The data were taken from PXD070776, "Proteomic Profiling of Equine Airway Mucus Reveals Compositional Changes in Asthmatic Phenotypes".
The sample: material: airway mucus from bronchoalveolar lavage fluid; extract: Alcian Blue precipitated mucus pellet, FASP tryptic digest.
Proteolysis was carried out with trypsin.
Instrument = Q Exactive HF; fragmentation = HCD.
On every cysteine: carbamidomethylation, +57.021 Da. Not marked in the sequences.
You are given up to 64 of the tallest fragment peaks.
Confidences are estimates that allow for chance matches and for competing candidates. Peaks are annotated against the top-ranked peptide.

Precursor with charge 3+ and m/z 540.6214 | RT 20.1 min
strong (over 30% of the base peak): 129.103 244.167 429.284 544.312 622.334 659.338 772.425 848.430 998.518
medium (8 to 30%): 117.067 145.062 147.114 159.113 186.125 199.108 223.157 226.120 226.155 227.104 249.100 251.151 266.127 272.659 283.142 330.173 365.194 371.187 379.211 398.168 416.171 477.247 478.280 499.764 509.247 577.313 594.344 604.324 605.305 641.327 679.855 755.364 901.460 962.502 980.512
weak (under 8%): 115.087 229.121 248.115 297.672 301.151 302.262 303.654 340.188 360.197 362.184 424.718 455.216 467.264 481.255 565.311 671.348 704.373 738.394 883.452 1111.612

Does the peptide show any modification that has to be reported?
No.

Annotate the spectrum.
147.114 (y_1 +K), 244.167 (y_2 +P), 429.284 (y_4 +GK), 544.312 (y_5 +D), 272.659 (y_5²⁺), 659.338 (y_6 +D), 330.173 (y_6²⁺), 772.425 (y_7 +L), 901.460 (y_8 +E), 998.518 (y_9 +P), 499.764 (y_9²⁺), 1111.612 (y_10 +L), 738.394 (y_13²⁺ +VQH), 145.062 (b_2 +GS), 509.247 (b_5 +VQH), 622.334 (b_6 +L), 360.197 (b_7²⁺ +P), 848.430 (b_8 +E), 424.718 (b_8²⁺), 129.103 (y_1-H2O), 226.155 (y_2-H2O), 641.327 (y_6-H2O), 883.452 (y_8-H2O), 980.512 (y_9-H2O), 679.855 (y_12-H2O²⁺), 226.120 (b_3-H2O), 604.324 (b_6-H2O), 605.305 (b_6-NH3), 117.067 (a_2), 481.255 (a_5), 186.125 (internal GK), 199.108 (internal PE-CO), 223.157 (internal HL-CO), 227.104 (internal PE), 229.121 (internal LD), 251.151 (internal HL), 266.127 (internal QH), 301.151 (internal DGK), 340.188 (internal LPE), 365.194 (internal VQH), 379.211 (internal QHL), 455.216 (internal PELD), 477.247 (internal HLPE), 478.280 (internal VQHL)

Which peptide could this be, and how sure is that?
GSVQHLPELDDGKPK (confidence 99%)

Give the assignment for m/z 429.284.
For m/z 429.284, the assignment is y_4: the last 4 residues (GKPK), charge 1+.

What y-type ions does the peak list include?
y1, y2, y4, y5, y6, y7, y8, y9, y10 and y13.